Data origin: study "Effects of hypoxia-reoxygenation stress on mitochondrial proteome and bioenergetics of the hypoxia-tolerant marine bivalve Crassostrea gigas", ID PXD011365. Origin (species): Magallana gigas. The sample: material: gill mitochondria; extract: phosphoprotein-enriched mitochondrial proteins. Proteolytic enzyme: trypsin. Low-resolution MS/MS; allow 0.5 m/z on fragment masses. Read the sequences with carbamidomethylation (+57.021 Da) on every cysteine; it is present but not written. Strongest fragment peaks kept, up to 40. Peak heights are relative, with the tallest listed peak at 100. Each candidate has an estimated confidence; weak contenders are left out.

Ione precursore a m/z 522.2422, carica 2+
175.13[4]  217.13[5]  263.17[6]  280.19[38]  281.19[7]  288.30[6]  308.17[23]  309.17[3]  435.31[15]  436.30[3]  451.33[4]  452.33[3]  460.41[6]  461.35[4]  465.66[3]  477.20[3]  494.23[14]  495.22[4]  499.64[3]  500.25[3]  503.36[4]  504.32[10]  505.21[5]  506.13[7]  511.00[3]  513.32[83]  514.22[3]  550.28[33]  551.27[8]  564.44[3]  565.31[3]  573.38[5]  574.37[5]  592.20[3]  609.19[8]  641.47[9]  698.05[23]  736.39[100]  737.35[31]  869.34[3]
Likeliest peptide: CFWDFLR (prob. 0.99)
Modifications: only the fixed ones
Mass error: +0.4 ppm
Order not fixed by the main ion series: C1-F2
Ions assigned:
y1 175.13
y2 288.30
y3 435.31
y4 550.28
y5 736.39
b2 308.17
b3 494.23
b4 609.19
b6 869.34
b3-NH3 477.20
a2 280.19
precursor-H2O²⁺ 513.32
y3 iso1 436.30
b3 iso1 495.22
y4 iso1 551.27
y5 iso1 737.35